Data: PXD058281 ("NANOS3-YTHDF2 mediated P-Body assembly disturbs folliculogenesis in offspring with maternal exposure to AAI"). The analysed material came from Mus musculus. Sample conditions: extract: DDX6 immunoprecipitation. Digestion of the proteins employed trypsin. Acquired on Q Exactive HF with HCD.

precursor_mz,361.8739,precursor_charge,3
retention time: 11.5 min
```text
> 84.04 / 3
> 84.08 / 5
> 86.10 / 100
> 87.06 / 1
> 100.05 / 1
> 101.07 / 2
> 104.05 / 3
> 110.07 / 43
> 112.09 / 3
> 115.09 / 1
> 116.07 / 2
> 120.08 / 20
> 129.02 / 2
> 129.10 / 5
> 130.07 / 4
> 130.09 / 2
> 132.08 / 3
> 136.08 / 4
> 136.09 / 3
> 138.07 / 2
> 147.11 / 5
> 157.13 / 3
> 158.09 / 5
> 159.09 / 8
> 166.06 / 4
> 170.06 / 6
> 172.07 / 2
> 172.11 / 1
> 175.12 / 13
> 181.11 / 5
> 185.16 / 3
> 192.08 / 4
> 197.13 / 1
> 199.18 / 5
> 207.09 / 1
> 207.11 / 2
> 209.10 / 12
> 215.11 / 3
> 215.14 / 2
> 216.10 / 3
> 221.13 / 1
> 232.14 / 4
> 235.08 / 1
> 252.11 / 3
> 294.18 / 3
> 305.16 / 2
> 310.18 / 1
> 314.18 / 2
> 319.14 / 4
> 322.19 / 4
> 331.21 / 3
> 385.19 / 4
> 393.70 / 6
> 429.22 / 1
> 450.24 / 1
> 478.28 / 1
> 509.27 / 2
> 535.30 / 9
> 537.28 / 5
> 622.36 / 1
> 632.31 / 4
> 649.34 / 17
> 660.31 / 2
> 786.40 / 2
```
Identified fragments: 175.12 [y1] | 232.14 [y2] | 331.21 [y3] | 478.28 [y4] | 535.30 [y5] | 649.34 [y6] | 786.40 [y7] | 393.70 [y7^2] | 429.22 [y8^2] | 158.09 [y1-NH3] | 215.11 [y2-NH3] | 314.18 [y3-NH3] | 632.31 [y6-NH3] | 385.19 [y7-NH3^2] | 199.18 [a2] | 172.07 [int(NG)] | 181.11 [int(AH-CO)] | 209.10 [int(AH)] | 252.11 [int(HN)] | 319.14 [int(NGF)] | 322.19 [int(LAH)] | 86.10 [immonium L/I] | 87.06 [immonium N] | 110.07 [immonium H] | 112.09 [immonium R-NH3] | 120.08 [immonium F]
Peptide matches:
  ILAHNGFVGR - 0.99
Modifications: none | Molecular formula: C49H78N16O12 | Mass error: +1.3 ppm | Bonds covered: 8 of 9 | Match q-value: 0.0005 | Organism: Mus musculus | Residues whose order the peaks leave open: none